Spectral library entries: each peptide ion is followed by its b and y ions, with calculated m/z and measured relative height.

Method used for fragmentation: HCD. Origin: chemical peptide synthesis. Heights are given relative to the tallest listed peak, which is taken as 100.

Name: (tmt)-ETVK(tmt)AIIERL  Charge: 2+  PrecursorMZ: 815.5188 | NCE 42
MZ 288.203 | height 92.0 | annotation y2,
MZ 359.213 | height 98.0 | annotation b1,
MZ 417.246 | height 24.0 | annotation y3,
MZ 460.260 | height 66.0 | annotation b2,
MZ 494.316 | height 94.0 | annotation b5^2,
MZ 530.330 | height 23.0 | annotation y4,
MZ 536.358 | height 14.0 | annotation y7^2,
MZ 550.858 | height 100.0 | annotation b6^2,
MZ 559.329 | height 38.0 | annotation b3,
MZ 585.892 | height 11.0 | annotation y8^2,
MZ 607.400 | height 61.0 | annotation b7^2,
MZ 636.416 | height 26.0 | annotation y9^2,
MZ 643.414 | height 18.0 | annotation y5,
MZ 671.921 | height 53.0 | annotation b8^2,
MZ 714.451 | height 18.0 | annotation y6,
MZ 749.971 | height 37.0 | annotation b9^2,
MZ 916.587 | height 41.0 | annotation b4,
MZ 987.624 | height 36.0 | annotation b5,
MZ 1071.709 | height 20.0 | annotation y7,
MZ 1100.708 | height 14.0 | annotation b6,
MZ 1213.792 | height 14.0 | annotation b7,
MZ 1271.825 | height 36.0 | annotation y9,
MZ 1342.835 | height 21.0 | annotation b8

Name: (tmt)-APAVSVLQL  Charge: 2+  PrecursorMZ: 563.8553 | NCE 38
MZ 132.102 | height 5.0 | annotation y1,
MZ 260.160 | height 10.0 | annotation y2,
MZ 301.207 | height 26.0 | annotation b1,
MZ 373.245 | height 2.0 | annotation y3,
MZ 398.260 | height 1.0 | annotation b2,
MZ 469.297 | height 30.0 | annotation b3,
MZ 568.366 | height 35.0 | annotation b4,
MZ 655.398 | height 100.0 | annotation b5,
MZ 754.466 | height 69.0 | annotation b6,
MZ 867.550 | height 17.0 | annotation b7

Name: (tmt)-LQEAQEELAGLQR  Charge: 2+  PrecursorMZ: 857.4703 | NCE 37
MZ 175.119 | height 84.0 | annotation y1,
MZ 303.178 | height 16.0 | annotation y2,
MZ 343.254 | height 100.0 | annotation b1,
MZ 416.262 | height 7.0 | annotation y3,
MZ 471.313 | height 67.0 | annotation b2,
MZ 473.283 | height 29.0 | annotation y4,
MZ 544.320 | height 25.0 | annotation y5,
MZ 600.355 | height 81.0 | annotation b3,
MZ 657.404 | height 58.0 | annotation y6,
MZ 671.393 | height 52.0 | annotation b4,
MZ 786.447 | height 47.0 | annotation y7,
MZ 799.451 | height 55.0 | annotation b5,
MZ 915.489 | height 25.0 | annotation y8,
MZ 928.494 | height 51.0 | annotation b6,
MZ 1043.548 | height 24.0 | annotation y9,
MZ 1057.536 | height 94.0 | annotation b7,
MZ 1114.585 | height 71.0 | annotation y10,
MZ 1170.620 | height 36.0 | annotation b8,
MZ 1241.657 | height 25.0 | annotation b9,
MZ 1243.628 | height 42.0 | annotation y11,
MZ 1298.679 | height 29.0 | annotation b10,
MZ 1371.686 | height 60.0 | annotation y12,
MZ 1411.763 | height 9.0 | annotation b11

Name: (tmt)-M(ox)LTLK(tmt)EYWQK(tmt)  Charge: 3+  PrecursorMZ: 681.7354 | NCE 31
MZ 376.276 | height 50.0 | annotation y1,
MZ 504.334 | height 50.0 | annotation y2,
MZ 595.865 | height 50.0 | annotation b6^2,
MZ 677.396 | height 50.0 | annotation b7^2,
MZ 690.414 | height 50.0 | annotation y3,
MZ 726.934 | height 100.0 | annotation y7^2,
MZ 777.458 | height 50.0 | annotation y8^2,
MZ 834.000 | height 100.0 | annotation y9^2,
MZ 853.477 | height 50.0 | annotation y4

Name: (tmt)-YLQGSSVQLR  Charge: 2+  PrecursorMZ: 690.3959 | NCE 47
MZ 175.119 | height 100.0 | annotation y1,
MZ 288.203 | height 12.0 | annotation y2,
MZ 393.234 | height 72.0 | annotation b1,
MZ 416.262 | height 8.0 | annotation y3,
MZ 506.318 | height 44.0 | annotation b2,
MZ 515.330 | height 7.0 | annotation y4,
MZ 634.376 | height 25.0 | annotation b3,
MZ 689.394 | height 5.0 | annotation y6,
MZ 691.398 | height 20.0 | annotation b4,
MZ 746.416 | height 9.0 | annotation y7,
MZ 778.430 | height 27.0 | annotation b5,
MZ 865.462 | height 22.0 | annotation b6,
MZ 874.474 | height 8.0 | annotation y8,
MZ 987.558 | height 8.0 | annotation y9

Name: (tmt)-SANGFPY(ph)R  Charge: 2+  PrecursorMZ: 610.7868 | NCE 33
MZ 175.119 | height 86.0 | annotation y1,
MZ 317.202 | height 26.0 | annotation b1,
MZ 388.239 | height 20.0 | annotation b2,
MZ 418.149 | height 3.0 | annotation y2,
MZ 502.282 | height 21.0 | annotation b3,
MZ 515.201 | height 35.0 | annotation y3,
MZ 559.304 | height 35.0 | annotation b4,
MZ 662.270 | height 12.0 | annotation y4,
MZ 706.372 | height 100.0 | annotation b5,
MZ 719.291 | height 20.0 | annotation y5,
MZ 803.425 | height 3.0 | annotation b6,
MZ 833.334 | height 15.0 | annotation y6,
MZ 904.371 | height 22.0 | annotation y7,
MZ 1046.455 | height 29.0 | annotation b7

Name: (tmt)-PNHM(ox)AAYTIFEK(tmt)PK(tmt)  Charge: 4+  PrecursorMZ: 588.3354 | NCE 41
MZ 289.666 | height 87.0 | annotation b3^2,
MZ 363.184 | height 87.0 | annotation b4^2,
MZ 376.276 | height 100.0 | annotation y1,
MZ 398.702 | height 60.0 | annotation b5^2,
MZ 415.797 | height 25.0 | annotation y3^2,
MZ 434.221 | height 27.0 | annotation b6^2,
MZ 441.266 | height 67.0 | annotation b2,
MZ 473.328 | height 81.0 | annotation y2,
MZ 480.318 | height 18.0 | annotation y4^2,
MZ 553.852 | height 50.0 | annotation y5^2,
MZ 578.325 | height 50.0 | annotation b3,
MZ 610.394 | height 30.0 | annotation y6^2,
MZ 660.918 | height 31.0 | annotation y7^2,
MZ 742.450 | height 25.0 | annotation y8^2,
MZ 777.968 | height 13.0 | annotation y9^2,
MZ 813.487 | height 6.0 | annotation y10^2,
MZ 830.586 | height 6.0 | annotation y3,
MZ 959.629 | height 5.0 | annotation y4,
MZ 1106.697 | height 8.0 | annotation y5

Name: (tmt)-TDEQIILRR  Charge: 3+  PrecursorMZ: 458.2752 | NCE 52
MZ 175.119 | height 100.0 | annotation y1,
MZ 222.656 | height 1.0 | annotation y3^2,
MZ 279.198 | height 2.0 | annotation y4^2,
MZ 331.218 | height 18.0 | annotation b1,
MZ 444.304 | height 2.0 | annotation y3,
MZ 446.245 | height 70.0 | annotation b2,
MZ 557.388 | height 1.0 | annotation y4,
MZ 575.287 | height 19.0 | annotation b3,
MZ 703.346 | height 6.0 | annotation b4

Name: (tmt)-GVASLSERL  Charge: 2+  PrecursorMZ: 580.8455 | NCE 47
MZ 132.102 | height 5.0 | annotation y1,
MZ 287.192 | height 38.0 | annotation b1,
MZ 288.203 | height 24.0 | annotation y2,
MZ 386.260 | height 43.0 | annotation b2,
MZ 417.246 | height 3.0 | annotation y3,
MZ 457.297 | height 57.0 | annotation b3,
MZ 504.278 | height 9.0 | annotation y4,
MZ 515.298 | height 8.0 | annotation b8^2,
MZ 544.329 | height 100.0 | annotation b4,
MZ 617.362 | height 3.0 | annotation y5,
MZ 657.413 | height 27.0 | annotation b5,
MZ 704.394 | height 4.0 | annotation y6,
MZ 744.445 | height 16.0 | annotation b6,
MZ 775.431 | height 5.0 | annotation y7,
MZ 873.488 | height 9.0 | annotation b7

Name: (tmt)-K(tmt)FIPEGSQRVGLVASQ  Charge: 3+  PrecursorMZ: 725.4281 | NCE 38
MZ 147.076 | height 32.0 | annotation y1,
MZ 234.108 | height 27.0 | annotation y2,
MZ 294.218 | height 30.0 | annotation b1^2,
MZ 305.146 | height 3.0 | annotation y3,
MZ 367.752 | height 100.0 | annotation b2^2,
MZ 424.294 | height 70.0 | annotation b3^2,
MZ 537.342 | height 8.0 | annotation b5^2,
MZ 565.852 | height 3.0 | annotation b6^2,
MZ 587.428 | height 12.0 | annotation b1,
MZ 609.368 | height 3.0 | annotation b7^2,
MZ 673.388 | height 3.0 | annotation y7,
MZ 734.497 | height 11.0 | annotation b2,
MZ 751.448 | height 3.0 | annotation b9^2,
MZ 829.489 | height 4.0 | annotation y8,
MZ 847.581 | height 8.0 | annotation b3,
MZ 886.035 | height 10.0 | annotation b12^2,
MZ 935.569 | height 10.0 | annotation b13^2,
MZ 971.088 | height 5.0 | annotation b14^2,
MZ 1014.604 | height 2.0 | annotation b15^2,
MZ 1044.580 | height 1.0 | annotation y10,
MZ 1073.676 | height 1.0 | annotation b5,
MZ 1101.601 | height 8.0 | annotation y11,
MZ 1230.644 | height 2.0 | annotation y12,
MZ 1327.696 | height 25.0 | annotation y13

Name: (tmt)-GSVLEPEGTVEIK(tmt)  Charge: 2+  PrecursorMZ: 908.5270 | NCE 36
MZ 287.192 | height 6.0 | annotation b1,
MZ 374.224 | height 24.0 | annotation b2,
MZ 376.276 | height 40.0 | annotation y1,
MZ 473.292 | height 44.0 | annotation b3,
MZ 489.360 | height 26.0 | annotation y2,
MZ 551.321 | height 3.0 | annotation y8^2,
MZ 586.376 | height 45.0 | annotation b4,
MZ 618.402 | height 21.0 | annotation y3,
MZ 715.419 | height 100.0 | annotation b5,
MZ 717.471 | height 9.0 | annotation y4,
MZ 812.472 | height 3.0 | annotation b6,
MZ 818.518 | height 5.0 | annotation y5,
MZ 875.540 | height 17.0 | annotation y6,
MZ 941.514 | height 10.0 | annotation b7,
MZ 998.536 | height 4.0 | annotation b8,
MZ 1004.583 | height 4.0 | annotation y7,
MZ 1099.583 | height 8.0 | annotation b9,
MZ 1101.635 | height 79.0 | annotation y8,
MZ 1198.652 | height 5.0 | annotation b10,
MZ 1230.678 | height 12.0 | annotation y9,
MZ 1327.694 | height 13.0 | annotation b11,
MZ 1343.762 | height 12.0 | annotation y10,
MZ 1440.778 | height 7.0 | annotation b12,
MZ 1442.830 | height 4.0 | annotation y11

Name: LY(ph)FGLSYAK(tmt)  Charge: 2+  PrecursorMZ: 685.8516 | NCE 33
MZ 357.121 | height 100.0 | annotation b2,
MZ 376.276 | height 44.0 | annotation y1,
MZ 447.313 | height 53.0 | annotation y2,
MZ 504.189 | height 16.0 | annotation b3,
MZ 561.211 | height 30.0 | annotation b4,
MZ 610.376 | height 44.0 | annotation y3,
MZ 674.295 | height 3.0 | annotation b5,
MZ 697.408 | height 99.0 | annotation y4,
MZ 810.492 | height 17.0 | annotation y5,
MZ 867.514 | height 45.0 | annotation y6,
MZ 1014.582 | height 32.0 | annotation y7

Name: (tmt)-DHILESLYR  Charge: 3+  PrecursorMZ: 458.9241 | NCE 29
MZ 175.119 | height 8.0 | annotation y1,
MZ 241.632 | height 18.0 | annotation b2^2,
MZ 298.174 | height 21.0 | annotation b3^2,
MZ 338.182 | height 5.0 | annotation y2,
MZ 345.197 | height 19.0 | annotation b1,
MZ 354.716 | height 7.0 | annotation b4^2,
MZ 419.237 | height 6.0 | annotation b5^2,
MZ 451.266 | height 4.0 | annotation y3,
MZ 462.753 | height 3.0 | annotation b6^2,
MZ 482.256 | height 100.0 | annotation b2,
MZ 538.298 | height 25.0 | annotation y4,
MZ 595.340 | height 18.0 | annotation b3,
MZ 667.341 | height 40.0 | annotation y5,
MZ 780.425 | height 31.0 | annotation y6,
MZ 893.509 | height 1.0 | annotation y7